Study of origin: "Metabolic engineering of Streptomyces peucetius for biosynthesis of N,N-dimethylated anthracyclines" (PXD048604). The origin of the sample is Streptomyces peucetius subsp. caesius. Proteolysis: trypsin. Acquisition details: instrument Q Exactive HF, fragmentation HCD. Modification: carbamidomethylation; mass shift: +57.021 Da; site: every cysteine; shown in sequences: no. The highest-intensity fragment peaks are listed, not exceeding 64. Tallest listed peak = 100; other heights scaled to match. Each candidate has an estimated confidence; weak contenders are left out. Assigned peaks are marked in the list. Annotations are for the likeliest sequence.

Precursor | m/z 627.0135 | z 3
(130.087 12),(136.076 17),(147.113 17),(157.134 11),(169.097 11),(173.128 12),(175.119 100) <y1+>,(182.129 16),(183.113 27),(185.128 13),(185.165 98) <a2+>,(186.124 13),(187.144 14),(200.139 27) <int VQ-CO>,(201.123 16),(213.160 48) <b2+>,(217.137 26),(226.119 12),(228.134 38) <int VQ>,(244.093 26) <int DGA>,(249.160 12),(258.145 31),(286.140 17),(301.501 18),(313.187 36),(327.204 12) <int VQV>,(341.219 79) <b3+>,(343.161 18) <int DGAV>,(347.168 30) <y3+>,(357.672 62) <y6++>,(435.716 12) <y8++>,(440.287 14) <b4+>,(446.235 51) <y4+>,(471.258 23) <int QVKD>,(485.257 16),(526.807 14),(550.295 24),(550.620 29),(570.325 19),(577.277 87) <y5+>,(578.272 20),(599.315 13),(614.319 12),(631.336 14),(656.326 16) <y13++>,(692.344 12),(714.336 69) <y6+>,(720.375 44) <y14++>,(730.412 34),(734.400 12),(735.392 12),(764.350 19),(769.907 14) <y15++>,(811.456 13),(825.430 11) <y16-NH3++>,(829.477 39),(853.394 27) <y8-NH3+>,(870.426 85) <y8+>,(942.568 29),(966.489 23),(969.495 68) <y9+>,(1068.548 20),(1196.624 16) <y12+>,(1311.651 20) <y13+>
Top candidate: LVQVKDGAVVGVHMVGDR
Probability: 99%
Not ruled out: -
Modifications: none
Elemental formula: C81H139N25O24S
Calculated monoisotopic mass: 1878.0146 Da
Error: +2.2 ppm
Matched intensity: 61%
Bonds covered: 12 of 17
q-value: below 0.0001
Species: Streptomyces peucetius
Probable co-eluting peptide: IAQLVVQQVEK/2 at m/z 627.88, with 147.11 -> y1+ | 185.13 -> b2+ | 313.19 -> b3+ | 730.41 -> y6+ | 829.48 -> y7+ | 942.57 -> y8+